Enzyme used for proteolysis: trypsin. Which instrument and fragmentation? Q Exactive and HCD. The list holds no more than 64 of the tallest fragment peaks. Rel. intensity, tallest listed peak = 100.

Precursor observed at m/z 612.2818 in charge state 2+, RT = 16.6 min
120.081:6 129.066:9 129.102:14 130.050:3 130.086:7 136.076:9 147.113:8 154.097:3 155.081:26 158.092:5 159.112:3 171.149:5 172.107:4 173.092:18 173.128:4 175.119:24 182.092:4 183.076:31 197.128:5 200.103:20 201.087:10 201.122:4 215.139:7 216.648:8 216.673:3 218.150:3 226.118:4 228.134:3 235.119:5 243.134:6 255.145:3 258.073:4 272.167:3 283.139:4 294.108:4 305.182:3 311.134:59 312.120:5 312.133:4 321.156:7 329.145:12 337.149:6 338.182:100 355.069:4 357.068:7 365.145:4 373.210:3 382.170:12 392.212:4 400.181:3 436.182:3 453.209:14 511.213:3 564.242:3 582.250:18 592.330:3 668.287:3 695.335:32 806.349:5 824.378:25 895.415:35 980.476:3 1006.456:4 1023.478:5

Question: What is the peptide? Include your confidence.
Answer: EAQAELEDYR
Confidence: firm

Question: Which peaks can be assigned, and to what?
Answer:
mz,ion
175.119,y1
338.182,y2
453.209,y3
582.250,y4
695.335,y5
824.378,y6
895.415,y7
1023.478,y8
201.087,b2
329.145,b3
400.181,b4
158.092,y1-NH3
321.156,y2-NH3
436.182,y3-NH3
564.242,y4-H2O
1006.456,y8-NH3
183.076,b2-H2O
311.134,b3-H2O
312.120,b3-NH3
382.170,b4-H2O
511.213,b5-H2O
173.092,a2
172.107,internal AQ-CO
200.103,internal AQ
215.139,internal EL-CO
243.134,internal EL
136.076,immonium Y

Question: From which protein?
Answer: Ankycorbin (Rai14, Q9EP71), residues 654 to 663.

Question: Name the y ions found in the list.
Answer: y1, y2, y3, y4, y5, y6, y7 and y8.

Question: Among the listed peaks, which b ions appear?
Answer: b2, b3 and b4.

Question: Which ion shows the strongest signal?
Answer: You are looking at y2 at m/z 338.182, which corresponds to the last 2 residues (YR), charge 1+.